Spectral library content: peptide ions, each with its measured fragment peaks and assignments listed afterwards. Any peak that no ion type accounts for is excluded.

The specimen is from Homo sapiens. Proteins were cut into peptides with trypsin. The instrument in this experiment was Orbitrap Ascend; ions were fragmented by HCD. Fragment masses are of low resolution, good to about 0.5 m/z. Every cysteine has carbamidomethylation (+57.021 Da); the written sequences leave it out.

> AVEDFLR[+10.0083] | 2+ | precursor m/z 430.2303
120.13 26 Imm-F
143.13 59 a2
167.11 8 y1-H2O
171.11 10 b2
185.13 23 y1
280.17 6 y2-H2O
298.18 6 y2
415.29 3 b4
427.23 4 y3-H2O
445.27 40 y3
560.30 28 y4
561.13 3 y4 M+1
671.40 16 y5-H2O
689.44 100 y5
788.46 6 y6
Posterior probability: 0.99

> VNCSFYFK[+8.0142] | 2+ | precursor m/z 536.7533
120.06 15 Imm-F
136.12 21 Imm-Y
137.15 35 y1-H2O
155.11 29 y1
186.08 8 a2
197.05 17 b2-NH3
214.03 18 b2
285.20 12 y2-NH3
302.20 51 y2
465.24 38 y3
527.77 13 precursor-H2O++
612.34 25 y4
699.47 55 y5
859.43 100 y6
973.52 66 y7
Posterior probability: 0.99

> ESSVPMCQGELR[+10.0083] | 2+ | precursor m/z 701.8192
185.18 10 y1
199.14 6 b2-H2O
286.17 11 b3-H2O
298.09 8 y2
304.02 7 b3
375.22 6 a4
385.11 7 b4-H2O
403.09 6 b4
692.73 11 precursor-H2O++
772.43 14 y6
982.41 27 y8-H2O
983.41 37 y8-NH3
1000.48 100 y8
Posterior probability: 0.99

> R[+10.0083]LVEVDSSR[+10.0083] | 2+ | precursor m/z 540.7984
167.05 15 y1-H2O
185.16 18 y1
254.08 6 y2-H2O
272.26 5 y2
341.28 6 y3-H2O
359.14 59 y3
379.20 6 b3
457.18 4 y4-NH3
508.24 21 b4
509.39 8 b4 M+1
531.79 100 precursor-H2O++
573.35 11 y5
607.44 11 b5
702.30 10 y6
722.43 79 b6
791.52 7 b7-H2O
801.38 18 y7
809.42 11 b7
896.50 10 b8
914.60 26 y8
Posterior probability: 0.99

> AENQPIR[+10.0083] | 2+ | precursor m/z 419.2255
167.15 34 y1-H2O
173.08 56 a2
185.16 58 y1
201.14 33 b2
297.19 11 b3-H2O
298.22 13 y2
377.27 34 y3-H2O
395.28 92 y3
410.23 22 precursor-H2O++
443.24 19 b4
523.32 27 y4
540.30 14 b5
637.38 100 y5
748.39 16 y6-H2O
Posterior probability: 0.99

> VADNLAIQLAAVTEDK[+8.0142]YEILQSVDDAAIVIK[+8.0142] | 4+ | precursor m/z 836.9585
268.24 18 y2
367.29 32 y3
480.36 20 y4
485.26 24 a5
513.23 19 b5
551.37 17 y5
567.30 23 b6-NH3
584.42 43 b6
622.44 34 y6
680.47 18 b7-NH3
697.41 24 b7
737.49 42 y7
825.46 32 b8
852.57 100 y8
853.53 37 y8 M+1
912.77 17 b17++
921.54 16 b9-NH3 or y25+++
938.62 39 b9
939.54 21 b9 M+1
951.61 52 y9
952.60 18 y9 M+1
968.68 18 y17++
1009.57 25 b10
1038.60 97 y10
1039.51 24 y10 M+1
1080.72 22 b11
1083.87 17 y19++
1149.68 21 y11-NH3
1166.72 34 y11
1167.73 16 y11 M+1
1279.78 18 y12
Posterior probability: 0.99